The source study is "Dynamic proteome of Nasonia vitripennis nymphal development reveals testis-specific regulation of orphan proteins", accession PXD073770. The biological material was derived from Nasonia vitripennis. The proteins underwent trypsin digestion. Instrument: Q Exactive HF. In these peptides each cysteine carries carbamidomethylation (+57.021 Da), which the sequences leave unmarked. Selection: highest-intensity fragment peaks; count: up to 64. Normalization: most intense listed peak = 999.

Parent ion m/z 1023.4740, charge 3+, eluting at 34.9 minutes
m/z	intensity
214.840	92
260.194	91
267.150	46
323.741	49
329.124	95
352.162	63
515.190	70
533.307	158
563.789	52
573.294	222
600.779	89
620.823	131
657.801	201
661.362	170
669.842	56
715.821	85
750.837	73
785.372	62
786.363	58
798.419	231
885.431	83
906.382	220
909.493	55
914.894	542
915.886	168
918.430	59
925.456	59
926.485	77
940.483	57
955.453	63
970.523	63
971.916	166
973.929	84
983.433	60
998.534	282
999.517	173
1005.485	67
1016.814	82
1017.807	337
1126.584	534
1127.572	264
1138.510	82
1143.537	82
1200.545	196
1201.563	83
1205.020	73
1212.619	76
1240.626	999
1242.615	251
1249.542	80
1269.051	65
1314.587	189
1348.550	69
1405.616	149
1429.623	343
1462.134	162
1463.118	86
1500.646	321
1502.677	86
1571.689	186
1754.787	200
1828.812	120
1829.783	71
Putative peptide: SVETRPQSIQNPCAADNGGCQHQCLIK, 99%
PTMs: only the fixed ones | Calculated monoisotopic mass: 3067.4022 Da | Mass error: -0.7 ppm | Backbone bonds with an ion: 17 of 26 | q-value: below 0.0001 | Precursor neutral mass: 3067.400 Da | Residues the ladder does not order: S1-R5, P6-Q7, P12-C13, G19-C20, Q21-H22, I26-K27
Ions assigned:
mz,ion
260.19,y2
329.12,int(PCA)
515.19,int(PCAAD)
533.31,y4
563.79,b10²⁺
573.29,b5
600.78,y10²⁺
620.82,b11²⁺
657.80,y11²⁺
661.36,y5
750.84,y13²⁺
786.36,y14²⁺
798.42,b7
885.43,b8
906.38,y16-NH3²⁺
914.89,y16²⁺
926.49,y7
970.52,a9
971.92,y17²⁺
983.43,b19-NH3²⁺
998.53,b9
1017.81,p-NH3³⁺
1126.58,b10
1143.54,y9
1200.55,y10
1212.62,a11
1240.63,b11
1314.59,y11
1348.55,b24²⁺
1429.62,y12
1500.65,y13
1571.69,y14
1754.79,b16
1828.81,y16